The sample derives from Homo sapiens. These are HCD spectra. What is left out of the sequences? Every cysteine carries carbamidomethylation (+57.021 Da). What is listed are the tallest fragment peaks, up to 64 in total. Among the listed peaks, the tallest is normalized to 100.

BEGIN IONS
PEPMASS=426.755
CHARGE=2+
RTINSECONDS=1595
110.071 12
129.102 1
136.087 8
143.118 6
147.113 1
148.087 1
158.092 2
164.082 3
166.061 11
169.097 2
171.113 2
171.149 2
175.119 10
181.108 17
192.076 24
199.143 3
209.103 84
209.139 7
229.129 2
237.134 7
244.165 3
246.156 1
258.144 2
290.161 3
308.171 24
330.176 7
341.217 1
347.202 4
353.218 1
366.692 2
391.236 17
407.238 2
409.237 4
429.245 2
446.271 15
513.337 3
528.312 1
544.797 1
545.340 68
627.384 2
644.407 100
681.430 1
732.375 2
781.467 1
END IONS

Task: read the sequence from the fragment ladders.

Given a precursor m/z of 426.755 and a charge of 2+, the neutral mass equals 851.495 Da.

y series, read from the C-terminus, beginning at water plus a proton (19.018):
y1 175.119: +156.101 = R
y2 246.156: +71.037 = A
y3 347.202: +101.046 = T
y4 446.271: +99.069 = V
y5 545.340: +99.069 = V
y6 644.407: +99.067 = V
y7 781.467: +137.060 = H
From the last y ion to the intact peptide (MH+): 71.04 = A

We read the b series from the N-terminus, starting from a proton (1.007):
b2 209.103: +208.096 = a gap that may be A + H (this step gives no order)
b3 308.171: +99.068 = V
b4 407.238: +99.067 = V

Calculated mass 851.498 Da; matched peptide AHVVVTAR.

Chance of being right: 0.99
Identified fragments: 175.12 y(1) | 246.16 y(2) | 347.20 y(3) | 446.27 y(4) | 545.34 y(5) | 644.41 y(6) | 781.47 y(7) | 391.24 y(7)++ | 209.10 b(2) | 308.17 b(3) | 407.24 b(4) | 158.09 y(1)-NH3 | 229.13 y(2)-NH3 | 330.18 y(3)-NH3 | 429.25 y(4)-NH3 | 528.31 y(5)-NH3 | 627.38 y(6)-NH3 | 290.16 b(3)-H2O | 181.11 a(2) | 171.15 int. VV-CO | 199.14 int. VV | 209.14 int. HV-CO | 237.13 int. HV | 110.07 Imm-H